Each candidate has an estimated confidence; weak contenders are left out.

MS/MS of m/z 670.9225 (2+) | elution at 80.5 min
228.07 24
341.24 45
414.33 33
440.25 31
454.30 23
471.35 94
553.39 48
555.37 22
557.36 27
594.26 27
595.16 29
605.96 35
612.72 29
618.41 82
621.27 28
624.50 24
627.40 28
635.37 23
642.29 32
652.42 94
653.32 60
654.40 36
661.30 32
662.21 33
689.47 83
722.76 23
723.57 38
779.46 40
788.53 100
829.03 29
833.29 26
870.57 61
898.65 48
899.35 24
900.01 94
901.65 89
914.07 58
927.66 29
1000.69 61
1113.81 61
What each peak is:
| m/z | ion |
|---|---|
| 228.07 | b2 |
| 341.24 | b3 |
| 414.33 | y4 |
| 440.25 | b4 |
| 454.30 | y5-NH3 |
| 471.35 | y5 |
| 553.39 | b5 |
| 557.36 | y11^2 |
| 618.41 | y6 |
| 624.50 | a6 |
| 635.37 | b6-NH3 |
| 652.42 | b6 |
| 662.21 | precursor-H2O^2 |
| 689.47 | y7 |
| 723.57 | b7 |
| 788.53 | y8 |
| 870.57 | b8 |
| 901.65 | y9 |
| 927.66 | b9 |
| 1000.69 | y10 |
| 1113.81 | y11 |
Likeliest peptide: VQIVIVAFGPGLK [firm, 99%]
Modified residues: none | Elemental formula: C65H109N15O15 | Monoisotopic mass: 1339.8228 Da | Precursor mass error: +5.7 ppm | Intensity explained: 61% | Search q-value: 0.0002 | Species: Acidithiobacillus caldus

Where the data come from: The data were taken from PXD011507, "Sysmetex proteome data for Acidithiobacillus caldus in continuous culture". The analysed material came from Acidithiobacillus caldus. The sample: strain: DSM 8584; genome: GCF_000175575.2; setting: axenic continuous culture, 38 °C; medium: Mackintosh basal salt medium with 5 mM potassium tetrathionate, pH 2.0. The proteins underwent trypsin digestion. Instrument used: LTQ Orbitrap Elite. Fragmentation used: CID. Fragment tolerance: 0.5 m/z.